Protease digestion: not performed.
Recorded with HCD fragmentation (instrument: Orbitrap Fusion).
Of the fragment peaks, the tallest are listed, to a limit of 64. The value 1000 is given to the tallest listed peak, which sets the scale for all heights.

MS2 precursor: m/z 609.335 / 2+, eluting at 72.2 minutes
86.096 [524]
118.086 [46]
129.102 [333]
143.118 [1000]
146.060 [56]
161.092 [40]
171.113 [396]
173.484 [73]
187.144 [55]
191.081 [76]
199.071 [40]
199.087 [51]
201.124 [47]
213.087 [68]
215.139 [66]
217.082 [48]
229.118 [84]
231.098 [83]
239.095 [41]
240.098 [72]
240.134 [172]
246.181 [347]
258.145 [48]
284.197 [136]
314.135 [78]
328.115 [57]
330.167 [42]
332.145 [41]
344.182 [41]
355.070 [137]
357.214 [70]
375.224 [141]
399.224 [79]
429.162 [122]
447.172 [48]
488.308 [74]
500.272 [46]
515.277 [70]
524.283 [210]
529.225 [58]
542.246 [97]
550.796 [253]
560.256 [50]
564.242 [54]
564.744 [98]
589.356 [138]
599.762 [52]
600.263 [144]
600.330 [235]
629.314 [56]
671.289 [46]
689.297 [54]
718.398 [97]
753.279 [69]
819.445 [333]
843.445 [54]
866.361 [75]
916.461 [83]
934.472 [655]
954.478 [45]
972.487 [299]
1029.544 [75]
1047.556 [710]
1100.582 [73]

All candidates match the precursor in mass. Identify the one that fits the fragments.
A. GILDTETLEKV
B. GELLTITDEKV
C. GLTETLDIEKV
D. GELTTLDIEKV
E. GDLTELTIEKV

A, namely GILDTETLEKV.

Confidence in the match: 99%
Peak labels: 86.096 -> imm L/I, 118.086 -> y1, 143.118 -> a2, 171.113 -> b2, 187.144 -> int TL-CO, 199.071 -> int DT-H2O, 201.124 -> int LD-CO, 213.087 -> int TE-H2O, 215.139 -> int TL, 217.082 -> int DT, 229.118 -> int LD, 231.098 -> int TE, 240.134 -> int EK-H2O, 246.181 -> y2, 258.145 -> int EK, 284.197 -> b3, 314.135 -> int TET-H2O, 330.167 -> int LDT, 332.145 -> int TET, 344.182 -> int ETL, 357.214 -> y3-H2O, 375.224 -> y3, 399.224 -> b4, 447.172 -> int DTET, 488.308 -> y4, 500.272 -> b5, 515.277 -> y9-H2O^2, 524.283 -> y9^2, 550.796 -> b10^2, 589.356 -> y5, 600.330 -> precursor-H2O^2, 629.314 -> b6, 718.398 -> y6, 819.445 -> y7, 843.445 -> b8, 916.461 -> y8-H2O, 934.472 -> y8, 954.478 -> b9-H2O, 972.487 -> b9, 1029.544 -> y9-H2O, 1047.556 -> y9, 1100.582 -> b10